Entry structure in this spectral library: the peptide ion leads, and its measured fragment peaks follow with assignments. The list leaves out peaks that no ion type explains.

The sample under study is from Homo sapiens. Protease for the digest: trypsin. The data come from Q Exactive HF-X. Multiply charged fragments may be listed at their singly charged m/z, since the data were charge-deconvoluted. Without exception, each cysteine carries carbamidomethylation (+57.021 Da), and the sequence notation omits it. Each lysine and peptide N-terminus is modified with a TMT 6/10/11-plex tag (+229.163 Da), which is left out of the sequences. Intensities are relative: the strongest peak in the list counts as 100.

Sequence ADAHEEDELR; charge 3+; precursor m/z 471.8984
997.445 <8> b7
979.436 <2> b7-18
927.420 <7> y7
882.418 <2> b6
790.361 <21> y6
772.349 <5> y6-18
753.375 <7> b5
725.378 <1> a5
661.317 <14> y5
643.308 <4> y5-18
624.332 <18> b4
596.337 <28> a4
532.274 <10> y4
487.273 <58> b3
459.278 <12> a3
416.237 <86> b2
399.236 <2> y3-18
374.121 <2> int(EED)
356.110 <6> int(EED-18)
301.208 <5> b1
288.204 <22> y2
273.213 <3> a1
271.177 <5> y2-17
267.110 <3> int(HE)
245.077 <6> int(ED)
239.115 <2> int(HE-28)
230.171 <19> whole tag
227.067 <1> int(ED-18)
209.104 <7> int(AH)
181.109 <3> int(AH-28)
175.119 <31> y1
158.093 <9> y1-17
157.109 <1> y1-18
112.087 <5> immonium R-17
110.072 <100> immonium H
102.055 <8> immonium E
Confidence in the match: high, 99%